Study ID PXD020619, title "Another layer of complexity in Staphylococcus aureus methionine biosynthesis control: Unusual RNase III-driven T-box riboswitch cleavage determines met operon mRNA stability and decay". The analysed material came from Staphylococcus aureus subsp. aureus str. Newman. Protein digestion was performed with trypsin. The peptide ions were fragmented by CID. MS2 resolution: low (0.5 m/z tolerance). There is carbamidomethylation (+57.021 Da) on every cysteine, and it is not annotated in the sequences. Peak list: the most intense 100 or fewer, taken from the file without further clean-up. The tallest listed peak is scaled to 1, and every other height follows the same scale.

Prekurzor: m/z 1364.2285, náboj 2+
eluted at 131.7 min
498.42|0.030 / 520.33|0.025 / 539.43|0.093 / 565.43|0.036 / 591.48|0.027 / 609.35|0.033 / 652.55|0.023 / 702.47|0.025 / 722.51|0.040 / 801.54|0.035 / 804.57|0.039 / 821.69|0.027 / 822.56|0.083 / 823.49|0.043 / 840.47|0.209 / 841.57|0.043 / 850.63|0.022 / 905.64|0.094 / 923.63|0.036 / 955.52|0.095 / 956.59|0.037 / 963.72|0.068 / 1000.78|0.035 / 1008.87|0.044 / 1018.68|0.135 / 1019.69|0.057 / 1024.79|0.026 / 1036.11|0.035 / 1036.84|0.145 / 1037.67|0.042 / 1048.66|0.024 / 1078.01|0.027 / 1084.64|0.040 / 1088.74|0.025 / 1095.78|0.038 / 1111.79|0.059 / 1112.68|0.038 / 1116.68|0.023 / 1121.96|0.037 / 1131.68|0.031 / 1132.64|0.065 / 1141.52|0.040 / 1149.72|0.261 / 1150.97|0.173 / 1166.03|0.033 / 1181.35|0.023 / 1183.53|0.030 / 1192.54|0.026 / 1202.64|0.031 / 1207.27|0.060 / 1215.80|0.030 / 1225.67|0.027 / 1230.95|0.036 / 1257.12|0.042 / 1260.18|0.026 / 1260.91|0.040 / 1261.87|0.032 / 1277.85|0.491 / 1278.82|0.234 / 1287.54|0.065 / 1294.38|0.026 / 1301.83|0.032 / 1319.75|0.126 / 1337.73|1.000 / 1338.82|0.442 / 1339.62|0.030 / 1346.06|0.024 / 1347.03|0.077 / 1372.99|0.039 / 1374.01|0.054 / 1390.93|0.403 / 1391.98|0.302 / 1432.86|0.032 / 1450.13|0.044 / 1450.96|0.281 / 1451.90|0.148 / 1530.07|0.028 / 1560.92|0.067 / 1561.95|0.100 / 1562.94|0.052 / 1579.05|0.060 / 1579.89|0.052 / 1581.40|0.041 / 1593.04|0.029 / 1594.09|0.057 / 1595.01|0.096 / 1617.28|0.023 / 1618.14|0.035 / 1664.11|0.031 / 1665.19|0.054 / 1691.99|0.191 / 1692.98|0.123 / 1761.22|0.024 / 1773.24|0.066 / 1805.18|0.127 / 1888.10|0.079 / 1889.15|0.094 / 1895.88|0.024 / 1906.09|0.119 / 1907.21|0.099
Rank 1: TNVIHSGLTLLQIPEGVDWDGEVVK(+8.01) (high, 99%)
Modified residues: a heavy SILAC label on K25
Mass error: +2.0 ppm
Bond coverage: 14 of 24
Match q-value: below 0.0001
Protein's organism: Staphylococcus aureus
Precursor neutral mass: 2726.442 Da
Explained peaks: 539.43 (y_5) | 565.43 (b_5) | 652.55 (b_6) | 804.57 (b_8-H2O) | 822.56 (b_8) | 840.47 (y_7) | 841.57 (y_7 isotope) | 905.64 (b_9-H2O) | 923.63 (b_9) | 955.52 (y_8) | 956.59 (y_8 isotope) | 1018.68 (b_10-H2O) | 1036.84 (b_10) | 1111.79 (y_10) | 1112.68 (y_10 isotope) | 1131.68 (b_11-H2O) | 1149.72 (b_11) | 1150.97 (y_21^2) | 1207.27 (y_22^2) | 1277.85 (b_12) | 1278.82 (b_12 isotope) | 1319.75 (y_12-H2O) | 1337.73 (y_12) | 1338.82 (y_12 isotope) | 1372.99 (b_13-H2O) | 1390.93 (b_13) | 1391.98 (b_13 isotope) | 1432.86 (y_13-H2O) | 1450.96 (y_13) | 1451.90 (y_13 isotope) | 1560.92 (y_14-H2O) | 1561.95 (y_14-NH3) | 1562.94 (y_14-NH3 isotope) | 1691.99 (y_15) | 1692.98 (y_15 isotope) | 1773.24 (b_17) | 1805.18 (y_16) | 1906.09 (y_17) | 1907.21 (y_17 isotope)